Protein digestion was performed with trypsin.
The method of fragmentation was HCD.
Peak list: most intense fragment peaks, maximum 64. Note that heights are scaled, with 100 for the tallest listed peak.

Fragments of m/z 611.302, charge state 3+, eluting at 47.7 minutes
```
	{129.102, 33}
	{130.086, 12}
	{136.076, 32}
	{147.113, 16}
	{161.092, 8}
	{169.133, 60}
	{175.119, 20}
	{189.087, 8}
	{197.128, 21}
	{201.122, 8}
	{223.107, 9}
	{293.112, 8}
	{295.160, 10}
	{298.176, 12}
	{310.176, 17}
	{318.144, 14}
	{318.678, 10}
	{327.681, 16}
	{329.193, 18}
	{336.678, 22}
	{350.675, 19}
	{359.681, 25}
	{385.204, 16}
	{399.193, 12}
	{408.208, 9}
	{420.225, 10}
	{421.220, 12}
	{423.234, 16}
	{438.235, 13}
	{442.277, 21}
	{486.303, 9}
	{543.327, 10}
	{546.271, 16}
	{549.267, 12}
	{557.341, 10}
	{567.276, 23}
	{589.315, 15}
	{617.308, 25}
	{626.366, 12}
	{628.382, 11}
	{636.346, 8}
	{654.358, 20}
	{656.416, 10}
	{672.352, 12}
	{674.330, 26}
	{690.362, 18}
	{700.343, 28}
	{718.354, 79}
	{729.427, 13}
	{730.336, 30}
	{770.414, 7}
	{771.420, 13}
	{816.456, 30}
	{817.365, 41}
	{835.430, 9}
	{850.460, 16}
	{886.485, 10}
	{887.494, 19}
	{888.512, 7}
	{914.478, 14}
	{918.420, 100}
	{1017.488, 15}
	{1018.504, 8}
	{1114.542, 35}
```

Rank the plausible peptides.
IREM[Oxidation]ATPVTSYEQYK (confidence 99%)

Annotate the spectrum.
918.420 = y7, 718.354 = b6, 169.133 = internal-PV-CO, 817.365 = y6, 1114.542 = y9, 129.102 = y1-H2O, 136.076 = imm Y, 730.336 = y5, 700.343 = b6-H2O, 617.308 = b5, 359.681 = b6²⁺, 567.276 = y4, 197.128 = internal-PV, 654.358 = b6-CH4SO, 350.675 = b6-H2O²⁺, 690.362 = a6, 310.176 = y2, 147.113 = y1, 546.271 = b4, 589.315 = a5, 1017.488 = y8, 914.478 = b8, 438.235 = y3, 298.176 = internal-TPV, 130.086 = y1-NH3, 549.267 = y4-H2O, 886.485 = a8, 420.225 = y3-H2O, 408.208 = b7²⁺, 161.092 = internal-TS-CO, 189.087 = internal-TS, 293.112 = internal-YE, 201.122 = internal-VT

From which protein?
Uncharacterized protein (PANT1444_LOCUS16853, A0A7S0F3G3, Phaeocystis antarctica), residues 184 to 198.